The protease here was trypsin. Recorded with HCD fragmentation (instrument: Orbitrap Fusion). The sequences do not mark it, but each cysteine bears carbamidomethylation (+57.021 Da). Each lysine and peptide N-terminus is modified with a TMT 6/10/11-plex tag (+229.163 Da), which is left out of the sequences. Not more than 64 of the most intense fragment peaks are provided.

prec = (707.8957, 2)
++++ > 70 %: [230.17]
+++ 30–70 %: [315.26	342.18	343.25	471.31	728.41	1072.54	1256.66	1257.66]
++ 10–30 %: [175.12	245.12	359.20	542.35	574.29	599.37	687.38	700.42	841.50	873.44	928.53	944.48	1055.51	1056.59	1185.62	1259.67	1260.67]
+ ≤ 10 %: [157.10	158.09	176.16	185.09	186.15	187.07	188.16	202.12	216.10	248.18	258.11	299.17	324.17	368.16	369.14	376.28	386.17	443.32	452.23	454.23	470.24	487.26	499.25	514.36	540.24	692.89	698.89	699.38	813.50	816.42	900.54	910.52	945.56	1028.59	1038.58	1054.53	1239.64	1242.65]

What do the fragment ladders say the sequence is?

For precursor m/z 707.8957 and charge 2+: neutral mass 1413.777 Da.

We read the y series from the C-terminus, starting from water plus a proton (19.018):
y1 175.12: +156.10 = R
y3 359.20: +184.08 = a mass that would fit P + S
y4 487.26: +128.06 = Q
y5 574.29: +87.03 = S
y6 687.38: +113.09 = L/I
y7 816.42: +129.04 = E
y8 873.44: +57.02 = G
y9 944.48: +71.04 = A
y10 1072.54: +128.06 = Q
Subtracting the last y ion from MH+: 342.24 = L/I with the terminal +229.16

For the b series, read from the N-terminus and start from a proton (1.007):
b1 343.25: +342.24 = L/I with the terminal +229.16
b2 471.31: +128.06 = Q
b3 542.35: +71.04 = A
b4 599.37: +57.02 = G
b5 728.41: +129.04 = E
b6 841.50: +113.09 = L/I
b7 928.53: +87.03 = S
b8 1056.59: +128.06 = Q
Last b -> MH+ - H2O (whole peptide): 340.18 = a gap, left open

What the steps support is LQAGELSQ[gap 184.08]R; they leave the rest open. L is written for L/I.

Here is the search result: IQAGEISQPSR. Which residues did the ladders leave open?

Gap 184.08 -> PS (184.085)
Its calculated mass is 1413.778 Da, and the precursor gives 1413.777.

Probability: 99%
Ion assignments: 157.10 -> int PS-28, 158.09 -> y1-17, 175.12 -> y1, 185.09 -> int PS, 187.07 -> int GE, 216.10 -> int SQ, 230.17 -> cleaved tag, 245.12 -> y2-17, 258.11 -> int AGE, 315.26 -> a1, 342.18 -> y3-17, 343.25 -> b1, 359.20 -> y3, 386.17 -> int QAGE, 443.32 -> a2, 470.24 -> y4-17, 471.31 -> b2, 487.26 -> y4, 514.36 -> a3, 542.35 -> b3, 574.29 -> y5, 599.37 -> b4, 687.38 -> y6, 698.89 -> precursor-18^2, 699.38 -> precursor-17^2, 700.42 -> a5, 728.41 -> b5, 813.50 -> a6, 816.42 -> y7, 841.50 -> b6, 873.44 -> y8, 900.54 -> a7, 910.52 -> b7-18, 928.53 -> b7, 944.48 -> y9, 1028.59 -> a8, 1038.58 -> b8-18, 1054.53 -> y10-18, 1055.51 -> y10-17, 1056.59 -> b8, 1072.54 -> y10